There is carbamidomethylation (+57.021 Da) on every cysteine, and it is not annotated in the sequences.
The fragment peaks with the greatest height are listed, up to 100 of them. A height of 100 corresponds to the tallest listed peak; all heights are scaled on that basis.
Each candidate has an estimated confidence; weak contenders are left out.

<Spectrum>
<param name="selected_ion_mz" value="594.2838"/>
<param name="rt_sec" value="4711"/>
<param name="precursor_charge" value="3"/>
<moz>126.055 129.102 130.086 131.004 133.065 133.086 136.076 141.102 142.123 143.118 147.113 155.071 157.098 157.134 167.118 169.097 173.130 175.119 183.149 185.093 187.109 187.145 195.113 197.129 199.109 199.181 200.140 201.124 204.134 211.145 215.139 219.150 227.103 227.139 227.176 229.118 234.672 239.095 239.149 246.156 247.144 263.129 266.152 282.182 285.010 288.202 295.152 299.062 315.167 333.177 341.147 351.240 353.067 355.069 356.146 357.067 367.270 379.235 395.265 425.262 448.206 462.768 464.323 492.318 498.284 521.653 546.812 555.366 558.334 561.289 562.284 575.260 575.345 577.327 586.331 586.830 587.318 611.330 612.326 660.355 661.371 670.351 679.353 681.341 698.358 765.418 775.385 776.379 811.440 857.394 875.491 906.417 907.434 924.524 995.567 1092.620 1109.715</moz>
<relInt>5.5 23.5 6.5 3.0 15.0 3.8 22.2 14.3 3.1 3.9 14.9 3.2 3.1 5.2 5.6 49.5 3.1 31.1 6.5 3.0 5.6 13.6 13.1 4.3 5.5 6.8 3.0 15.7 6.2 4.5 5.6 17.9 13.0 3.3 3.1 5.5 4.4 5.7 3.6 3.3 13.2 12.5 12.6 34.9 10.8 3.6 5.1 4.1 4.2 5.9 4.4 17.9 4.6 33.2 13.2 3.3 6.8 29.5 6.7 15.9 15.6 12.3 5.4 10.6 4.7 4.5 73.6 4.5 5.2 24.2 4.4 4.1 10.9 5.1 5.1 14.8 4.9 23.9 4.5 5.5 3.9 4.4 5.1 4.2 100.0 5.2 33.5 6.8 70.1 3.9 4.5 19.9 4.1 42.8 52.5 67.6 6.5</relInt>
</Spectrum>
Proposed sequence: FVSSPEEVMDVIDEGK
Probability correct: 0.90
Formula: C77H121N17O29S | Monoisotopic mass: 1779.8237 Da | Mass error: +3.3 ppm | Backbone bonds with an ion: 9 of 15 | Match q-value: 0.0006
Annotated peaks: 775.39 -> y7, 561.29 -> y5, 129.10 -> y1-H2O, 906.42 -> y8, 219.15 -> a2, 448.21 -> y4, 147.11 -> y1, 247.14 -> b2, 130.09 -> y1-NH3, 204.13 -> y2, 333.18 -> y3, 187.11 -> y2-NH3, 660.36 -> y6, 315.17 -> y3-H2O

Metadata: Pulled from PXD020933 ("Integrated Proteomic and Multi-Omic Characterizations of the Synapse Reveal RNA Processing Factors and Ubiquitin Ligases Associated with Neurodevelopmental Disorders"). The study's record names Homo sapiens and Mus musculus. The sample: strain: hiPSC-derived induced neurons; material: induced neurons; time: 3 weeks; extract: postsynaptic density fraction. Enzymatic digestion was performed using trypsin. Instrument used: Q Exactive. Fragmentation used: HCD.